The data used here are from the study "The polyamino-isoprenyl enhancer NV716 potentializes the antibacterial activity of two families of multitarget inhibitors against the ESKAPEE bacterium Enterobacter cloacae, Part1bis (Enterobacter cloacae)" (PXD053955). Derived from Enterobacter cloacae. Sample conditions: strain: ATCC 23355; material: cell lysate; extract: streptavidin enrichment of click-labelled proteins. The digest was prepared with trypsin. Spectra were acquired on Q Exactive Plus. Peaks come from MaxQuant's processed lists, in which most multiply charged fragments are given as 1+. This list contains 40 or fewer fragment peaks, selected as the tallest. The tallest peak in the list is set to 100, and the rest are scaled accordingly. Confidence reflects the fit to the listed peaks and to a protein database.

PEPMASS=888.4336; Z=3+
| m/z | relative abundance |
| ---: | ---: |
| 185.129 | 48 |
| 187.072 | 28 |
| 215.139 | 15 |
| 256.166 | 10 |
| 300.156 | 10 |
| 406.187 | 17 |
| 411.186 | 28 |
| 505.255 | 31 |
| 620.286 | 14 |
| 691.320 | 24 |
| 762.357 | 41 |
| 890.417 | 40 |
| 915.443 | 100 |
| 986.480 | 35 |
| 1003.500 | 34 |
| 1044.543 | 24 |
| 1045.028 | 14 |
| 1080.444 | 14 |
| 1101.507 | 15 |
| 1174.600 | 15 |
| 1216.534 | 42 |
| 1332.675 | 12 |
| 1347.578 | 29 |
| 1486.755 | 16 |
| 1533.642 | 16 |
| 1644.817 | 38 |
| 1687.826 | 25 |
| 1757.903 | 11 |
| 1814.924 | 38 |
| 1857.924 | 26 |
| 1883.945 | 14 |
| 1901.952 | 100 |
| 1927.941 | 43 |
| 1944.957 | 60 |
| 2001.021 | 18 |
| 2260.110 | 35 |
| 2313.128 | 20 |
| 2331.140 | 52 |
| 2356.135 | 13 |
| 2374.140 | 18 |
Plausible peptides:
1. AIAGDSVSGLGTGGMGTK[Succinyl]LQAADVAC[Carbamidomethyl]R - 0.40
Fragment matches: 185.13 b2 | 762.36 y7 | 890.42 y8 | 986.48 y9-NH3 | 1003.50 y9 | 505.26 y4 | 187.07 internal AD | 691.32 y6 | 406.19 y3 | 620.29 y5 | 256.17 b3